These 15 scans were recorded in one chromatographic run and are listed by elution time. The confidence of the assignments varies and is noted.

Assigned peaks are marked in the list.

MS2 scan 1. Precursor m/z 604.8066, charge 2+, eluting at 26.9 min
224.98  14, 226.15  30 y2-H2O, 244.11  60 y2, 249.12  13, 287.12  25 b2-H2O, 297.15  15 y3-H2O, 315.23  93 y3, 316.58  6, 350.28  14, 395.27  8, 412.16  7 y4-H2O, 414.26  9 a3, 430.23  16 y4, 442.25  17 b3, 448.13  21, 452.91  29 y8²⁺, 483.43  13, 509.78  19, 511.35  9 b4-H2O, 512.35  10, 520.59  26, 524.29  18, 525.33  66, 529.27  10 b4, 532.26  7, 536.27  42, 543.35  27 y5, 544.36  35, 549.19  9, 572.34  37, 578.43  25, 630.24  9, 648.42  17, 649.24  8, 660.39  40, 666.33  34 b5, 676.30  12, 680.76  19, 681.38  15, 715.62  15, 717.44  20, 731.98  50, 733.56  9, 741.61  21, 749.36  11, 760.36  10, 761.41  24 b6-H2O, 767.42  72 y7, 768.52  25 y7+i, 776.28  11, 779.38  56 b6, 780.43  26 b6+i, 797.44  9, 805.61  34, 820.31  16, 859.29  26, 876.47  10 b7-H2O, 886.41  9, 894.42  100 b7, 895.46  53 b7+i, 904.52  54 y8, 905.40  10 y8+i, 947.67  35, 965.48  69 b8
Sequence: [Formyl]-IYHSHIDAPK
Probability correct: 90%
Molecular formula: C55H81N15O16; Intensity explained: 53%; Precursor neutral mass: 1207.599 Da; Order not fixed by the main ion series: I1-Y2, P9-K10

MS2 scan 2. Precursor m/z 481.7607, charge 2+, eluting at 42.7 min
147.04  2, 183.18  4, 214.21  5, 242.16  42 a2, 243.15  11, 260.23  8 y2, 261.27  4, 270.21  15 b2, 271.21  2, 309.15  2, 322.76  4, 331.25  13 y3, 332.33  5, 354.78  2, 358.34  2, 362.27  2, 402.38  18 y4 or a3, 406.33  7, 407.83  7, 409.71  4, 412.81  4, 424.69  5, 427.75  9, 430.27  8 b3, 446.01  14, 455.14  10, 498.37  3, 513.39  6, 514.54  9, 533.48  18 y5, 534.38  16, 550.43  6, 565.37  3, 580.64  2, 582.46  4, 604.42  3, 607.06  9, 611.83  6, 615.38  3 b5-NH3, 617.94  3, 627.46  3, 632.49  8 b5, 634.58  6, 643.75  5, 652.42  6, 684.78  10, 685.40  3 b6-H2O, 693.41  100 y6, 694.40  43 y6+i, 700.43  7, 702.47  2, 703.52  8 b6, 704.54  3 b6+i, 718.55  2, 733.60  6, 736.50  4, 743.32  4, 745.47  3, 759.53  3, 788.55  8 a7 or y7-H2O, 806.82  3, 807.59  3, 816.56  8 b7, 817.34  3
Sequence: [Formyl]-KLC[Carbamidomethyl]MAALK
Probability correct: 65%
Next best: K[Formyl]LC[Carbamidomethyl]MAALK (confidence 25%)
The fragments leave the site open.
Precursor neutral mass: 961.507 Da

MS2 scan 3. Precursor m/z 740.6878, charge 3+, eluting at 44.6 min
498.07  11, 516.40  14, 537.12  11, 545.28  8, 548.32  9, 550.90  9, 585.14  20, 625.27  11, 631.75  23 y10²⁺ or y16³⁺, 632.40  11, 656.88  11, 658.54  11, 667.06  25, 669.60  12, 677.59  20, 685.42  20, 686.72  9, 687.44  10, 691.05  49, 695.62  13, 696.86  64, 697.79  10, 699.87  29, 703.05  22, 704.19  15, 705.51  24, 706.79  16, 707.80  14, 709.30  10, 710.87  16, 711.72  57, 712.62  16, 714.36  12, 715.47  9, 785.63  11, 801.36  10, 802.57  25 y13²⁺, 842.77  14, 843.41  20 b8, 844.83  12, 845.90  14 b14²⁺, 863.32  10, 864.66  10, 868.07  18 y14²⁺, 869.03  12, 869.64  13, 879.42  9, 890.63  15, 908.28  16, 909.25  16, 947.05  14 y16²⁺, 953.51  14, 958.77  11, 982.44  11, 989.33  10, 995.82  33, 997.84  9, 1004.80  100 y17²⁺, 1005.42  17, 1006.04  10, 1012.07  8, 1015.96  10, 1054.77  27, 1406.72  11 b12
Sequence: IVS[Formyl]SAMEPDREYHFGQAVR
Probability correct: 70%
Next best: [Formyl]-IVSSAMEPDREYHFGQAVR (confidence 10%); IVSS[Formyl]AMEPDREYHFGQAVR (confidence 5%)
The fragments leave the site open.
Precursor neutral mass: 2219.042 Da

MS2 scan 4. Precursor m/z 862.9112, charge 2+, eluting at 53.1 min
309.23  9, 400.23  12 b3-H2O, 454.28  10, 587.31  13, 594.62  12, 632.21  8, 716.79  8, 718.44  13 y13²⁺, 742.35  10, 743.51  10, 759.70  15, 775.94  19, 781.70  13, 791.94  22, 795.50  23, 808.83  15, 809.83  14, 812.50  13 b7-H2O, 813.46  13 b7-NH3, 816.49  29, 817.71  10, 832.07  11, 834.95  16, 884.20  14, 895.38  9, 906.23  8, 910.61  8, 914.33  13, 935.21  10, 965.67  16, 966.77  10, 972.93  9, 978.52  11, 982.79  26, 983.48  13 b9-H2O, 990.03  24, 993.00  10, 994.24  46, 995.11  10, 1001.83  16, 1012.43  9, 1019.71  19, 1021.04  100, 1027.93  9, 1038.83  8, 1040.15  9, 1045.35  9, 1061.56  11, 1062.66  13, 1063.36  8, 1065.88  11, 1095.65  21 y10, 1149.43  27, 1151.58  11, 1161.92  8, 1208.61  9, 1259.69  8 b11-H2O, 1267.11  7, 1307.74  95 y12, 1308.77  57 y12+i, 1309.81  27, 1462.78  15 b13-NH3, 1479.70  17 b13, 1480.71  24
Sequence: [Formyl]-C[Carbamidomethyl]TKPDLSNGYISDVK
Probability correct: 80%
Next best: C[Carbamidomethyl]T[Formyl]KPDLSNGYISDVK (confidence 5%)
The fragments leave the site open.
Precursor neutral mass: 1723.808 Da

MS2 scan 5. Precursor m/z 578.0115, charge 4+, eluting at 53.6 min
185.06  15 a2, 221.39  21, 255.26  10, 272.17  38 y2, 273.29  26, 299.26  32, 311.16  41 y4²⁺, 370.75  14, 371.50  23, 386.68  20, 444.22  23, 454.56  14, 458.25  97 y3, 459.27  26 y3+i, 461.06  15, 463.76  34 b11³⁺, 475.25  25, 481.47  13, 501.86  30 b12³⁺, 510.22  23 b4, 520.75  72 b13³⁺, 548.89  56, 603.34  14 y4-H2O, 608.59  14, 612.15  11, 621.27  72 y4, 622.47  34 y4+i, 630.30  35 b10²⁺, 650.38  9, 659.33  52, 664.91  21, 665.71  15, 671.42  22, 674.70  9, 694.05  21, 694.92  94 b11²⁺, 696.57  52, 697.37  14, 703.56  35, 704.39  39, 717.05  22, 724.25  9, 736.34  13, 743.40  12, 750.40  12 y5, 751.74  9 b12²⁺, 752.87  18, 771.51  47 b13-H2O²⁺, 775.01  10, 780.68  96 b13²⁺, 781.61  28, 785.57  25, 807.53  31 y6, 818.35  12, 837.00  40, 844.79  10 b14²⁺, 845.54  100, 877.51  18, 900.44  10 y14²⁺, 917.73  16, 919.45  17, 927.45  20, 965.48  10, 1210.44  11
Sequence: [Formyl]-AIHC[Carbamidomethyl]PRPHDFENGEYWPR
Probability correct: 80%
Next best: something else (confidence 20%)
Precursor neutral mass: 2308.017 Da

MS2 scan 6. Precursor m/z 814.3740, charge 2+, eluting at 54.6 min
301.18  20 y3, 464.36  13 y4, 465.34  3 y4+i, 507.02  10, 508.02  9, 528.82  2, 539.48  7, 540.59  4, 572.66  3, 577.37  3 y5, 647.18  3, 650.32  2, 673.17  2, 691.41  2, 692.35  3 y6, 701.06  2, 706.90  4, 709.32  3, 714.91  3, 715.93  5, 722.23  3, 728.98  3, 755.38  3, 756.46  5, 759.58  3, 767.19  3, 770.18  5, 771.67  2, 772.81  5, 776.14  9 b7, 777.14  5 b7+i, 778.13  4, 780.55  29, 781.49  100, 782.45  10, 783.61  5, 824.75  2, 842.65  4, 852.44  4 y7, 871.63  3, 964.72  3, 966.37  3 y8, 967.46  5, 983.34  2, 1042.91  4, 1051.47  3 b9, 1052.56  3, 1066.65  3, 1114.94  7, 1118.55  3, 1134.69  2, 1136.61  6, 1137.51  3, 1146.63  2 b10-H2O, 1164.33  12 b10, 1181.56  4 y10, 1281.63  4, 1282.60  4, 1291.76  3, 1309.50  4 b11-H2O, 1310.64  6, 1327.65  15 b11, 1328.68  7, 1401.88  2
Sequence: [Formyl]-IASFSQNC[Carbamidomethyl]DIYPGK
Probability correct: 70%
Next best: IAS[Formyl]FSQNC[Carbamidomethyl]DIYPGK (confidence 15%); something else (confidence 15%)
The fragments leave the site open.
Precursor neutral mass: 1626.733 Da

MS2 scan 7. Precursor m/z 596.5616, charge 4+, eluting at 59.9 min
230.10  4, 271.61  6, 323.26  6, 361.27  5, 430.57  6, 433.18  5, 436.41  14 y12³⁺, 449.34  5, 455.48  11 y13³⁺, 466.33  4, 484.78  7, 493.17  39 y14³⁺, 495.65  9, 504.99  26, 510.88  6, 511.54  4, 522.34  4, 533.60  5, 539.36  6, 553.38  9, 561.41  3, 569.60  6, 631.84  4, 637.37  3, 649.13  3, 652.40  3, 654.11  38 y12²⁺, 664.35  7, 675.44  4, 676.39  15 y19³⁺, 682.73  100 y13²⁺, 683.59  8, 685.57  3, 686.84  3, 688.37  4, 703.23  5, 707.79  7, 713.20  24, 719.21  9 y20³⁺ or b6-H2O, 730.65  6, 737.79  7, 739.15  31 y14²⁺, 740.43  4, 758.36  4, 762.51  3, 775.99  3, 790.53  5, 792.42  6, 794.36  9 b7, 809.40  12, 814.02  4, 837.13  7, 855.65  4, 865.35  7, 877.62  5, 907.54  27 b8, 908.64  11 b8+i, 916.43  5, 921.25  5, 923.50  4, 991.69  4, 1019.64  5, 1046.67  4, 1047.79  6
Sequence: [Formyl]-AEEEHLGILGPQLHADVGDKVK
Probability correct: 70%
Next best: something else (confidence 30%)
Precursor neutral mass: 2382.217 Da

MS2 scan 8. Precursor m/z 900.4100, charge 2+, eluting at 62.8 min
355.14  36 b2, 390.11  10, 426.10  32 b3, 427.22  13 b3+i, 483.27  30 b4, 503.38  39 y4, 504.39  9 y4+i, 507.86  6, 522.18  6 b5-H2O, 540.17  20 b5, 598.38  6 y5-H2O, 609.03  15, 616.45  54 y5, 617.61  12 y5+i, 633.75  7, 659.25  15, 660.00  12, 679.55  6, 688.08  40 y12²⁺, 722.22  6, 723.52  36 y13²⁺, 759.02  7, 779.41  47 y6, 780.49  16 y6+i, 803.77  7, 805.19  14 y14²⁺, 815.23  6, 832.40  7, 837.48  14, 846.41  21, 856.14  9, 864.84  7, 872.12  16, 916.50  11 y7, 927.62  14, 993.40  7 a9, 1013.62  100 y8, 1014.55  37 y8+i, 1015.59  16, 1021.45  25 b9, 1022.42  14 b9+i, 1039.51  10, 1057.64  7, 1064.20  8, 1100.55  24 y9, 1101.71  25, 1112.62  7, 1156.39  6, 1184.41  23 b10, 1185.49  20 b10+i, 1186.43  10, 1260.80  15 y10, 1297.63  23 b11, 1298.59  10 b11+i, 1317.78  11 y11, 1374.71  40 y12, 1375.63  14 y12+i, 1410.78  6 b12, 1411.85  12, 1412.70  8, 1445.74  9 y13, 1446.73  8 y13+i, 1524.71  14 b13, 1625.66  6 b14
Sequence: [Formyl]-YYAGGC[Carbamidomethyl]SPHYILNTR
Probability correct: 90%
Molecular formula: C80H114N22O24S; Intensity explained: 74%; Precursor neutral mass: 1798.805 Da; Order not fixed by the main ion series: none

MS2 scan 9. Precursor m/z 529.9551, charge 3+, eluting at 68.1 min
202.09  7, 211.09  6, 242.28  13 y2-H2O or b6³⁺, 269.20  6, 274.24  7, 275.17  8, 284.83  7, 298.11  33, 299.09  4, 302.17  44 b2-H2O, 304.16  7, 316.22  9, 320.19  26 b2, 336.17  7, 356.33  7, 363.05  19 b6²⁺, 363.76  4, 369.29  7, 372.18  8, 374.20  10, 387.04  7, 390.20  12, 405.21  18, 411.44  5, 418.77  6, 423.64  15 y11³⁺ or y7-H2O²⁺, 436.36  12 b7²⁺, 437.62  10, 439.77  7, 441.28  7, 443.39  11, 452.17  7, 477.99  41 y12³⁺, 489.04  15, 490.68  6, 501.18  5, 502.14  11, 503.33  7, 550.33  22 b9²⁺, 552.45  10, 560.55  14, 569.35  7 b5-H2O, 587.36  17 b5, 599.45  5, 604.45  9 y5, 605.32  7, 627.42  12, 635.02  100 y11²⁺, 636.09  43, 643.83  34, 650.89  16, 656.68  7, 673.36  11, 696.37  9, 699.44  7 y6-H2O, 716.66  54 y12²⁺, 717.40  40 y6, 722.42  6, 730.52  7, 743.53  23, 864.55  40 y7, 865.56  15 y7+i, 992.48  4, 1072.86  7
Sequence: [Formyl]-KYPVAHFIDQTLK
Probability correct: 70%
Next best: K[Formyl]YPVAHFIDQTLK (confidence 10%); something else (confidence 20%)
The fragments leave the site open.
Precursor neutral mass: 1586.843 Da

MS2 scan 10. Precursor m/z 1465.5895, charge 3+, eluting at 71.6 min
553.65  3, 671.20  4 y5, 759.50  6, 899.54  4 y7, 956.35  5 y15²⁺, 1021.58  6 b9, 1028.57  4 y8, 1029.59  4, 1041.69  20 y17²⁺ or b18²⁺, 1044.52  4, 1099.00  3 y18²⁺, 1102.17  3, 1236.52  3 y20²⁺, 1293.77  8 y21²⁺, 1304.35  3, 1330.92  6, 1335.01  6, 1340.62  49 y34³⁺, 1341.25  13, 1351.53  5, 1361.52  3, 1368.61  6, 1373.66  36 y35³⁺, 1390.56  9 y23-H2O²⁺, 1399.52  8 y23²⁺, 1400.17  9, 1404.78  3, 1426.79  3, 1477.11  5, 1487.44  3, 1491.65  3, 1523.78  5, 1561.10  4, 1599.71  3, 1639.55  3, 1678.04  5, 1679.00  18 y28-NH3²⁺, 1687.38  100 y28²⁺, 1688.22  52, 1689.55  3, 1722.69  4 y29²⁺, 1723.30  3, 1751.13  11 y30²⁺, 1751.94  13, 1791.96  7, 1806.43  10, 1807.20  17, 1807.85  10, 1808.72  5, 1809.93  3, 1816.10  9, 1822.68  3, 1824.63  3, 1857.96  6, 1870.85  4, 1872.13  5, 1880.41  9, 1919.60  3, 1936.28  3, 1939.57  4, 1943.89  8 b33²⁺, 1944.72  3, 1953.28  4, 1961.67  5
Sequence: LYVPYEQGAPC[Carbamidomethyl]ASC[Carbamidomethyl]PDNC[Carbamidomethyl]DDGLC[Carbamidomethyl]TNGC[Carbamidomethyl]KYEDLYSNC[Carbamidomethyl]K at M+1
Probability correct: 75%
Next best: LYVPYEQGAPC[Carbamidomethyl]ASC[Carbamidomethyl]PDN[Deamidated]C[Carbamidomethyl]DDGLC[Carbamidomethyl]TNGC[Carbamidomethyl]KYEDLYSNC[Carbamidomethyl]K (confidence 5%); something else (confidence 20%)
The extra dalton could be deamidation or an isotope peak.
Precursor neutral mass: 4393.747 Da (M+1 peak)

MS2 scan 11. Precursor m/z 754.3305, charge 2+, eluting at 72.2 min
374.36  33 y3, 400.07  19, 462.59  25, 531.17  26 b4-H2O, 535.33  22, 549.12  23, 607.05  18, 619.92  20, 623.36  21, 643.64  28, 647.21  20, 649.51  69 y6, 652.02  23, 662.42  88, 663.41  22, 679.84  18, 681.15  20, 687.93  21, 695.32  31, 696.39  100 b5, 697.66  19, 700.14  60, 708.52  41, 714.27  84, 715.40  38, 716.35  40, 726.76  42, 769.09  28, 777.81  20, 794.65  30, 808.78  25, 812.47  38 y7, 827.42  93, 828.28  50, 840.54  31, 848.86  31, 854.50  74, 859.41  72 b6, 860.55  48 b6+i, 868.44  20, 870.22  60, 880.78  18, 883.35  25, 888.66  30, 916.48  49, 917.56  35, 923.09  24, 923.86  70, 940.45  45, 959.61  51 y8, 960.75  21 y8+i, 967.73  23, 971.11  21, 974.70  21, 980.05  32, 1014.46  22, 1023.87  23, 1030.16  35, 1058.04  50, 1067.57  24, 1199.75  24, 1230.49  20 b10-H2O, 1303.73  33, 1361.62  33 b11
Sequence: [Formyl]-QC[Carbamidomethyl]TMFYSTSNIK
Probability correct: 40%
Next best: something else (confidence 60%)
Precursor neutral mass: 1506.646 Da

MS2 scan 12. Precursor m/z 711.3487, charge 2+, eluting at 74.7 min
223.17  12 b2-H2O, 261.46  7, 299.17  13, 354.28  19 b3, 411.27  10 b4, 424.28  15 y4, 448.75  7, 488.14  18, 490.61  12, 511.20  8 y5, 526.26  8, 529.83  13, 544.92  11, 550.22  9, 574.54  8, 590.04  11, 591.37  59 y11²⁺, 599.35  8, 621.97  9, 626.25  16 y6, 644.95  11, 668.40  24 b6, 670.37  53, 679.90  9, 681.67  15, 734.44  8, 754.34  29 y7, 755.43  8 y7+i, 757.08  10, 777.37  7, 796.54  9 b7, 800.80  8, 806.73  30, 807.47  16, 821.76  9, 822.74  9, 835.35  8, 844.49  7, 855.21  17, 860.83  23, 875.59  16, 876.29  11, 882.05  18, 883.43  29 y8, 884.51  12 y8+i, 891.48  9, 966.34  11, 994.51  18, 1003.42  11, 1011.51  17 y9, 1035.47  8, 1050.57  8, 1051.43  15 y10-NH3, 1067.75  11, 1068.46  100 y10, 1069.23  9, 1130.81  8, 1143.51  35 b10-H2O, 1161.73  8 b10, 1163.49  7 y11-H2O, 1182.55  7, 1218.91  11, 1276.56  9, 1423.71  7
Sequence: [Formyl]-IVLGQEQDSYGGK
Probability correct: 85%
Next best: something else (confidence 15%)
Molecular formula: C61H96N16O23; Intensity explained: 44%; Precursor neutral mass: 1420.683 Da; Order not fixed by the main ion series: I1-V2, G11-K13

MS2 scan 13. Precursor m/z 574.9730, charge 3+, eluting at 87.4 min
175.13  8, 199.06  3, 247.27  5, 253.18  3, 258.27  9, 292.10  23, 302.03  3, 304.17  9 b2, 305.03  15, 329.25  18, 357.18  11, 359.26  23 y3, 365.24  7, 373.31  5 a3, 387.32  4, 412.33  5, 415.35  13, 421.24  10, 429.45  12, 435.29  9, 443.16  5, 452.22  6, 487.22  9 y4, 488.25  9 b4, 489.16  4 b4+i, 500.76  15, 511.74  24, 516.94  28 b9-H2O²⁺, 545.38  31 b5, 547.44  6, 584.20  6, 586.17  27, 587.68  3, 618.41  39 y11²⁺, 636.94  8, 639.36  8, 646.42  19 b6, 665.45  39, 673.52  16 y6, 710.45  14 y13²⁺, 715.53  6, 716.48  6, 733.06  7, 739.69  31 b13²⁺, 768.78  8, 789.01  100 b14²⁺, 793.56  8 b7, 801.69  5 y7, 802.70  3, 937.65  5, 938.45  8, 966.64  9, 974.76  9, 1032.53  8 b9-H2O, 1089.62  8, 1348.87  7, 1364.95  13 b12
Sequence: [Formyl]-KFPSGTFEQVSQLVK
Probability correct: 80%
Next best: K[Formyl]FPSGTFEQVSQLVK (confidence 5%)
The fragments leave the site open.
Precursor neutral mass: 1721.897 Da

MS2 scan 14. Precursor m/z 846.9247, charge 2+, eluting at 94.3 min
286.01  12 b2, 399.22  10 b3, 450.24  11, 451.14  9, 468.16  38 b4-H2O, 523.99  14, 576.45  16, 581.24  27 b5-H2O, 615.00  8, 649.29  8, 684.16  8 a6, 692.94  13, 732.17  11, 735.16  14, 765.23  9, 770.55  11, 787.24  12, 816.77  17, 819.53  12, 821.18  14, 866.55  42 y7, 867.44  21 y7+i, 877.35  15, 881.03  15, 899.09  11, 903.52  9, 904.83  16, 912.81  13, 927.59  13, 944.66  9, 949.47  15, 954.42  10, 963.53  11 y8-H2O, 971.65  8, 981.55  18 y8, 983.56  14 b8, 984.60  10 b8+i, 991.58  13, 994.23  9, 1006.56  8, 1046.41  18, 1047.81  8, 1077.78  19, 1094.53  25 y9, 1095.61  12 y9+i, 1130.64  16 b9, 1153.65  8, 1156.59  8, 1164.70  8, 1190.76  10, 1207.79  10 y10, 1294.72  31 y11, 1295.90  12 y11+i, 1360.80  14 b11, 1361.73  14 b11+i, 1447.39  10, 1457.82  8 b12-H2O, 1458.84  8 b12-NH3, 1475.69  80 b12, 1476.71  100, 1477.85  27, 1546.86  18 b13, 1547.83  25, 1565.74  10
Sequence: [Formyl]-EQLSLLDRFTEDAK
Probability correct: 90%
Molecular formula: C73H117N19O27; Intensity explained: 43%; Precursor neutral mass: 1691.835 Da; Order not fixed by the main ion series: E1-Q2, T10-E11

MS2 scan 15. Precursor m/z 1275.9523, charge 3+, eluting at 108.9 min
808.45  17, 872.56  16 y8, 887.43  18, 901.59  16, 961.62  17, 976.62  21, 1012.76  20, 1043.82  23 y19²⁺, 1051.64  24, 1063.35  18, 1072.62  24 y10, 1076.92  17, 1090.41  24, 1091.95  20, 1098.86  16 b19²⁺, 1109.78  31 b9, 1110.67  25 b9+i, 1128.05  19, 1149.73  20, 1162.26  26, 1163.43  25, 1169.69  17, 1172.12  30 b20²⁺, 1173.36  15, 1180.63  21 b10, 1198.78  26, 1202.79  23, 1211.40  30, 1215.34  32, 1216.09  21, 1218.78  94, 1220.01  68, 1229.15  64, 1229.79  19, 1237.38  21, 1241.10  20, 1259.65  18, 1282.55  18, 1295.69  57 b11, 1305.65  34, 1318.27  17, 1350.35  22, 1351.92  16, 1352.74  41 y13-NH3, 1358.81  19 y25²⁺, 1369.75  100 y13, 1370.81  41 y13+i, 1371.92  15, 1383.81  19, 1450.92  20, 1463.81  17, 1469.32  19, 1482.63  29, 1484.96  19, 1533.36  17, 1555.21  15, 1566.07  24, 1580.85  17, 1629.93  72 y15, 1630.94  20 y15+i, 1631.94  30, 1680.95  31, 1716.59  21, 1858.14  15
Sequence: FATTFYQHLADSKNDNDNIFLSPLSISTAFAM[Oxidation]TK at M+1
Probability correct: 45%
Next best: FATTFYQHLADSKN[Deamidated]DNDNIFLSPLSISTAFAM[Oxidation]TK (confidence 15%); FATTFYQHLADSKNDN[Deamidated]DNIFLSPLSISTAFAM[Oxidation]TK (confidence 15%); FATTFYQHLADSKNDNDN[Deamidated]IFLSPLSISTAFAM[Oxidation]TK (confidence 5%); something else (confidence 20%)
Precursor neutral mass: 3824.835 Da (M+1 peak)

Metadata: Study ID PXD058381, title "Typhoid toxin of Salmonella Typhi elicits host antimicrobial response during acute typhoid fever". Organism of origin: Homo sapiens. Sample conditions: material: blood plasma, immunodepleted of 14 abundant proteins. Enzymatic digestion was performed using trypsin. Measured on LTQ Orbitrap Elite (CID). Expect fragment mass errors of up to 0.5 m/z.